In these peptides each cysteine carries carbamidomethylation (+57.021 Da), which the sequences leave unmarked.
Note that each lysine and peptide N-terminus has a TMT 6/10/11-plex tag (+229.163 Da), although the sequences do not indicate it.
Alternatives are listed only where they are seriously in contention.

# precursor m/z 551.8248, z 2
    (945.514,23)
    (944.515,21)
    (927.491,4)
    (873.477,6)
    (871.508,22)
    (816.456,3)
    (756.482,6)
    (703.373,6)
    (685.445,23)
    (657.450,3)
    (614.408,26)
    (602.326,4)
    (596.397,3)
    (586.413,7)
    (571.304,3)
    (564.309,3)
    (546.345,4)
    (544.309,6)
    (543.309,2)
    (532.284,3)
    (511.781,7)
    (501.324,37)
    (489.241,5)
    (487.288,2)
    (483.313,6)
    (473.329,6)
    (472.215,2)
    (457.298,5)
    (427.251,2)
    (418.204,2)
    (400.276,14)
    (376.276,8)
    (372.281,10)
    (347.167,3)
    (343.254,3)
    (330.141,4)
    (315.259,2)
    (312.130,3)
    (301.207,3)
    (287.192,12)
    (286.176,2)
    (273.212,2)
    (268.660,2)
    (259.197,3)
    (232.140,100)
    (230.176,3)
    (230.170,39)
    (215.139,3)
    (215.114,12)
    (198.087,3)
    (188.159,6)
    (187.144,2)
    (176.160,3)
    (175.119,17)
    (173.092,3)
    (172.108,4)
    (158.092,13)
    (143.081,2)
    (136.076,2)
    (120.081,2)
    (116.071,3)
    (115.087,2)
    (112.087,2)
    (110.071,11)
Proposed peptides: {"GLTIAADGR": "99%"}
PTMs: only the fixed ones; Calculated monoisotopic mass: 1101.6345 Da; Error: +0.5 ppm; Cleavages seen: 8 of 8; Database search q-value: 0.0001; Observed mass: 1101.635 Da; Stretches of unproven order: none
Marked peaks:
    (945.514,23) = n/a
    (944.515,21) = n/a
    (927.491,4) = n/a
    (873.477,6) = n/a
    (871.508,22) = b7
    (816.456,3) = y8
    (756.482,6) = b6
    (703.373,6) = y7
    (685.445,23) = b5
    (657.450,3) = a5
    (614.408,26) = b4
    (602.326,4) = y6
    (596.397,3) = b4-H2O
    (586.413,7) = a4
    (571.304,3) = n/a
    (564.309,3) = n/a
    (546.345,4) = n/a
    (544.309,6) = n/a
    (543.309,2) = p-NH3++
    (532.284,3) = n/a
    (511.781,7) = n/a
    (501.324,37) = b3
    (489.241,5) = y5
    (487.288,2) = n/a
    (483.313,6) = b3-H2O
    (473.329,6) = a3
    (472.215,2) = y5-NH3
    (457.298,5) = n/a
    (427.251,2) = n/a
    (418.204,2) = y4
    (400.276,14) = b2
    (376.276,8) = n/a
    (372.281,10) = a2
    (347.167,3) = y3
    (343.254,3) = n/a
    (330.141,4) = y3-NH3
    (315.259,2) = n/a
    (312.130,3) = n/a
    (301.207,3) = n/a
    (287.192,12) = b1
    (286.176,2) = internal-TIA
    (273.212,2) = n/a
    (268.660,2) = n/a
    (259.197,3) = a1
    (232.140,100) = y2
    (230.176,3) = n/a
    (230.170,39) = intact tag
    (215.139,3) = internal-LT
    (215.114,12) = y2-NH3
    (198.087,3) = n/a
    (188.159,6) = n/a
    (187.144,2) = internal-LT-CO
    (176.160,3) = n/a
    (175.119,17) = y1
    (173.092,3) = n/a
    (172.108,4) = n/a
    (158.092,13) = y1-NH3
    (143.081,2) = internal-AA
    (136.076,2) = n/a
    (120.081,2) = n/a
    (116.071,3) = n/a
    (115.087,2) = internal-AA-CO
    (112.087,2) = immonium R-NH3
    (110.071,11) = n/a

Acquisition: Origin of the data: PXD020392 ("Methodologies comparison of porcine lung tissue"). The material is from Sus scrofa domesticus. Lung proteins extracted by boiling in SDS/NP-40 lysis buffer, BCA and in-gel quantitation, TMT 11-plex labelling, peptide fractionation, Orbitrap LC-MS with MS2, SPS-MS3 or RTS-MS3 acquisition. Sample details: material: lung tissue; tmt mix: control and hydrogen sulfide inhalation lung samples; fraction: fraction 4. The protease used was trypsin. How were the spectra acquired? On Orbitrap Fusion Lumos, using HCD.